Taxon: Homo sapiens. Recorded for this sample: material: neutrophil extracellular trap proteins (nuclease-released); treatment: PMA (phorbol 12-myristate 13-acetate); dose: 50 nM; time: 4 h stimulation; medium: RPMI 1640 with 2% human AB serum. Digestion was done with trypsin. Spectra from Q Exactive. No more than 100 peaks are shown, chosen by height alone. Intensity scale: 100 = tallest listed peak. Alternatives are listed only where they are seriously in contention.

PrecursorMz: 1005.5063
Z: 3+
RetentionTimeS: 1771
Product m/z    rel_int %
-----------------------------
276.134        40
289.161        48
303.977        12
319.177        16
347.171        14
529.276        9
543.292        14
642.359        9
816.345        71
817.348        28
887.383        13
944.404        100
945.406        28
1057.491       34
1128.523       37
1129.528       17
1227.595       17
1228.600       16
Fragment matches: y2 +NR at 289.161, y7 at 816.345, y8 +A at 887.383, y9 +G at 944.404, y10 +I at 1057.491, y11 +A at 1128.523, y12 +V at 1227.595, b3 +FGA at 276.134, b4 +A at 347.171, b6-H2O at 543.292, b7-H2O at 642.359, a4 at 319.177, y7 isotope at 817.348, y9 isotope at 945.406, y11 isotope at 1129.528, y12 isotope at 1228.600
Leading candidate: FGAALTVLGDVNGDKLTDVAIGAPGEEDNR
Confidence in the match: 90%
Lower-ranked matches: none found
Protein match: Integrin alpha-M (ITGAM, P11215)
Position in protein: 520-549
Protein's organism: Homo sapiens
Stretches of unproven order: F1-A3, L5-D18, P24-D28, N29-R30